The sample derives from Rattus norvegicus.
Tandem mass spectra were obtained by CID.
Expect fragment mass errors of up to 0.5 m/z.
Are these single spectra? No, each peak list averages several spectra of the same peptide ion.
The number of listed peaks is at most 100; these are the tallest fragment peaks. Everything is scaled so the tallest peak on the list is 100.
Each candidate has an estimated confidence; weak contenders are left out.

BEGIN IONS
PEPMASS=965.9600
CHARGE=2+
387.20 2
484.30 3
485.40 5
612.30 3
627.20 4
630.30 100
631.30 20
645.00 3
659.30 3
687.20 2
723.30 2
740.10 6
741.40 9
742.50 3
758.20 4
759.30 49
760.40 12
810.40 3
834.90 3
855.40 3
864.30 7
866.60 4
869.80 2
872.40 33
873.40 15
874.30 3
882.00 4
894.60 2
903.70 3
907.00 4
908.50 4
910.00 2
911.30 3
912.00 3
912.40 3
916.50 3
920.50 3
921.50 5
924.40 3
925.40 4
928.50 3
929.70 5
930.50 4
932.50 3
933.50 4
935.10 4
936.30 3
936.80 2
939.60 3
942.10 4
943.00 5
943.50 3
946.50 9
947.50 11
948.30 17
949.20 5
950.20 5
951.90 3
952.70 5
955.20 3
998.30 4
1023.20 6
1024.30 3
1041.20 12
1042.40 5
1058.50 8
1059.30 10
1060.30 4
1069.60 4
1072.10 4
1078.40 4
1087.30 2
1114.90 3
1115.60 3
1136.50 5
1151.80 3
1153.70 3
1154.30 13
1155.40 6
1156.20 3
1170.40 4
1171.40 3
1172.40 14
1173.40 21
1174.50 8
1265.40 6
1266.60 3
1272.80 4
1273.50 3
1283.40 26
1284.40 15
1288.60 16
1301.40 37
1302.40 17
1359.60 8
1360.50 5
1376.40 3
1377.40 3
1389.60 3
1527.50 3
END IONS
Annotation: 630.30 -> y(5), 759.30 -> y(6), 872.40 -> y(7), 1058.50 -> y(9), 1173.40 -> y(10), 1359.60 -> y(12), 659.30 -> b(6), 758.20 -> b(7), 1059.30 -> b(10), 1172.40 -> b(11), 1301.40 -> b(12), 387.20 -> y(3)-NH3, 612.30 -> y(5)-H2O, 1283.40 -> b(12)-H2O, 741.40 -> y(6)-H2O or b(7)-NH3, 760.40 -> y(6) 13C, 1060.30 -> b(10) 13C, 1174.50 -> y(10) 13C, 1284.40 -> b(12)-H2O 13C, 1302.40 -> b(12) 13C, 1360.50 -> y(12) 13C
Sequence: AEEELSVDSVLEPEQEK
Estimated probability: 0.99
Modifications: none; Formula: C81H131N19O35; Calculated monoisotopic mass: 1929.9055 Da; Explained intensity: 52%; Stretches of unproven order: A1-L5, S9-V10, P13-K17